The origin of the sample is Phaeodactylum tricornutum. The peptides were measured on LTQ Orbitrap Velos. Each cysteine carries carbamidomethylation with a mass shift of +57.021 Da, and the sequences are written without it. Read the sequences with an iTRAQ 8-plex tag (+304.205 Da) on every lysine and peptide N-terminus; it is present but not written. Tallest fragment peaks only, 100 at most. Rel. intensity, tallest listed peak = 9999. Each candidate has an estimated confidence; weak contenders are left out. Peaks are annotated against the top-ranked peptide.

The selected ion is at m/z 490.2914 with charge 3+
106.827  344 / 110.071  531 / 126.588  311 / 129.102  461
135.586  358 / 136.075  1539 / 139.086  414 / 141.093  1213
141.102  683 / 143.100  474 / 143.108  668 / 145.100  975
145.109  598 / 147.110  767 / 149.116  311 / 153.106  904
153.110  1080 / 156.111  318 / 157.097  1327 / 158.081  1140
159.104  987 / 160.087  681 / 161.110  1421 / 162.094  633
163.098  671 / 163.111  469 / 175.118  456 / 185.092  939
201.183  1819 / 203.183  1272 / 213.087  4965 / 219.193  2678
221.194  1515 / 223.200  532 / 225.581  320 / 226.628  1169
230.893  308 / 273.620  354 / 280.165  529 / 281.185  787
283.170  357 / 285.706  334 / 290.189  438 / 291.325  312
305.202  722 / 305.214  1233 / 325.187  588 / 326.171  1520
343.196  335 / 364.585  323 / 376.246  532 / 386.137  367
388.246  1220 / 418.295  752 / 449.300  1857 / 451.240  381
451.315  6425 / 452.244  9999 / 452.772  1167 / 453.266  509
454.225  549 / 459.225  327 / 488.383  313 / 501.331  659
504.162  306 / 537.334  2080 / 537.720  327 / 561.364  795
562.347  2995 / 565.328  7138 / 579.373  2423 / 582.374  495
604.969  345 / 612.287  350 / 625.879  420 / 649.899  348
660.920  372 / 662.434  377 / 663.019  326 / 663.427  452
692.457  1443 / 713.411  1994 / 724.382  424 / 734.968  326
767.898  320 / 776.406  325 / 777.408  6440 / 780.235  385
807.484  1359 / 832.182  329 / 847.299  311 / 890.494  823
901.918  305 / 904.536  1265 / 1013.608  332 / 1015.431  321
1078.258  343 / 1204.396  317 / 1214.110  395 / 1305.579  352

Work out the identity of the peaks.
452.244 is b_1, 565.328 is b_2, 777.408 is b_4, 451.315 is y_1, 213.087 is int. PD, 562.347 is y_2-17, 579.373 is y_2, 537.334 is a_2, 713.411 is b_4-64, 326.171 is int. IPD, 692.457 is y_3, 807.484 is y_4, 904.536 is y_5, 305.214 is cleaved tag, 452.772 is y_5^2+, 185.092 is int. PD-28, 890.494 is b_5, 561.364 is y_2-18, 501.331 is b_2-64, 454.225 is int. PDLQ, 453.266 is y_5^2+ isotope, 290.189 is y_2^2+

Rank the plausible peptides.
M(ox)IPDLQK (prob. 99%)

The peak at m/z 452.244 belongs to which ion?
m/z 452.244: b_1, the first residue (M), charge 1+.

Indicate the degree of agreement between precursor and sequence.
Calculated m/z: 490.2933; error: -3.9 ppm.

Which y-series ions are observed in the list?
y1, y2, y3, y4 and y5.